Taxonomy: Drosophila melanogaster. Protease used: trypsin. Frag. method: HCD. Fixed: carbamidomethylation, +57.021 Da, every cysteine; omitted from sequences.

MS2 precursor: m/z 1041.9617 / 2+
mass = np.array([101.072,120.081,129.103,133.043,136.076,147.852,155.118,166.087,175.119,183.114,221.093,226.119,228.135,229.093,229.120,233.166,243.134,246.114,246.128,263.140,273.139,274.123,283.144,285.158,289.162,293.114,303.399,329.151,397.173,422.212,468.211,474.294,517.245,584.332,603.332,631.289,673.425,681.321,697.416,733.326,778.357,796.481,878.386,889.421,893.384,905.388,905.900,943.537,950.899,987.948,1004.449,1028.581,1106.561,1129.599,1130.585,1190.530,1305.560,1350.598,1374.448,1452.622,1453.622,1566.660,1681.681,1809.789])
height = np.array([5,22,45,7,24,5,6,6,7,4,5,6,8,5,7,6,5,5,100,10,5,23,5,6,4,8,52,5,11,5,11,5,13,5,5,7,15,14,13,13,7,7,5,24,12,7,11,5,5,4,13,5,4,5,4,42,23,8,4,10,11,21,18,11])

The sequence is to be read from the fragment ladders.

Precursor at m/z 1041.9617 and 2+, hence neutral mass 2081.909 Da.

y ions, from the C-terminus, starting at water plus a proton (19.018):
y1 166.087: +147.069 = F
y2 329.151: +163.064 = Y
y ion 733.326: +404.175 = residues not identified by this step
y ion 889.421: +156.095 = R
y ion 1004.449: +115.028 = D
y ion 1190.530: +186.081 = W
y ion 1305.560: +115.030 = D
y ion 1452.622: +147.062 = F
y ion 1566.660: +114.038 = N
y ion 1681.681: +115.021 = D
y ion 1809.789: +128.108 = K
From the last y ion up to MH+: 273.13 = maybe C(+57.02) + L/I, or S + W; order not shown

b-ion series, N-terminus onward, starting at 1.007 (a proton):
b2 274.123: +273.116 = maybe C(+57.02) + L/I, or S + W; order not shown
b4 517.245: +243.122 = maybe D + K, or R + S; order not shown
b5 631.289: +114.044 = N
b6 778.357: +147.068 = F
b7 893.384: +115.027 = D
b ion 1350.598: +457.214 = residues not identified by this step

Partial sequence: (273.116 Da)KDNFDWDR(404.175 Da)YF.

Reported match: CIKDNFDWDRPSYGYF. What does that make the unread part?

273.116 Da is C[Carbamidomethyl]I, whose residues add up to 273.115.
404.175 Da is PSYG, whose residues add up to 404.170.
Calculated mass 2081.894 Da; observed 2081.909 Da.

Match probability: 99%
Peak labels: 120.081 [Imm-F], 133.043 [a(1)], 136.076 [Imm-Y], 166.087 [y(1)], 221.093 [int. YG], 246.128 [a(2)], 274.123 [b(2)], 329.151 [y(2)], 517.245 [b(4)], 631.289 [b(5)], 733.326 [y(6)], 778.357 [b(6)], 889.421 [y(7)], 893.384 [b(7)], 950.899 [b(15)-NH3++], 1004.449 [y(8)], 1190.530 [y(9)], 1305.560 [y(10)], 1350.598 [b(10)], 1452.622 [y(11)], 1453.622 [y(11) 13C], 1566.660 [y(12)], 1681.681 [y(13)], 1809.789 [y(14)]